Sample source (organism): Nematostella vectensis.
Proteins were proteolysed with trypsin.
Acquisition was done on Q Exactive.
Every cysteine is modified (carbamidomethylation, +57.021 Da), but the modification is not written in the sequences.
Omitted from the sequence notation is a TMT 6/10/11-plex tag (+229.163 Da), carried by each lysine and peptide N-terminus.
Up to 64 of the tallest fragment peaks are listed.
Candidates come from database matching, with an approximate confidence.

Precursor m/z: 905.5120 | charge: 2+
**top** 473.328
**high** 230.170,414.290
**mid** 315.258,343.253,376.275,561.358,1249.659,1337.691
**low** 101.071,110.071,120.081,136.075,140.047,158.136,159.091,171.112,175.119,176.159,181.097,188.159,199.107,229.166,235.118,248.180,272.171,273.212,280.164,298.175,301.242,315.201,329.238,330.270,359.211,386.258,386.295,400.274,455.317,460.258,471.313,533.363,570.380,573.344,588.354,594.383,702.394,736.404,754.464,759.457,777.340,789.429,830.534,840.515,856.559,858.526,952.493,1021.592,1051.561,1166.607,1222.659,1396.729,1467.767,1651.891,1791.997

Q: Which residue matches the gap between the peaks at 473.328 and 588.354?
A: The gap comes to 115.026. The residue that fits is aspartate (D), residue mass 115.027.

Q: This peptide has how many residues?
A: Peptide length = 12 residues.

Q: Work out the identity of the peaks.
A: 376.275 [y1] | 473.328 [y2] | 588.354 [y3] | 702.394 [y4] | 789.429 [y5] | 952.493 [y6] | 1051.561 [y7] | 1249.659 [y9] | 1396.729 [y10] | 1467.767 [y11] | 343.253 [b1] | 414.290 [b2] | 561.358 [b3] | 759.457 [b5] | 858.526 [b6] | 1021.592 [b7] | 1222.659 [b9] | 1337.691 [b10] | 455.317 [y2-18] | 840.515 [b6-18] | 315.258 [a1] | 386.295 [a2] | 533.363 [a3] | 830.534 [a6] | 171.112 [int(PT-28)] | 181.097 [int(PT-18)] | 199.107 [int(PT)] | 280.164 [int(PTV-18)] | 298.175 [int(PTV)] | 120.081 [immonium F] | 136.075 [immonium Y] | 230.170 [intact tag]

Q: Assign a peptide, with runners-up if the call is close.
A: IAFPTVYSNDPK, probability 0.99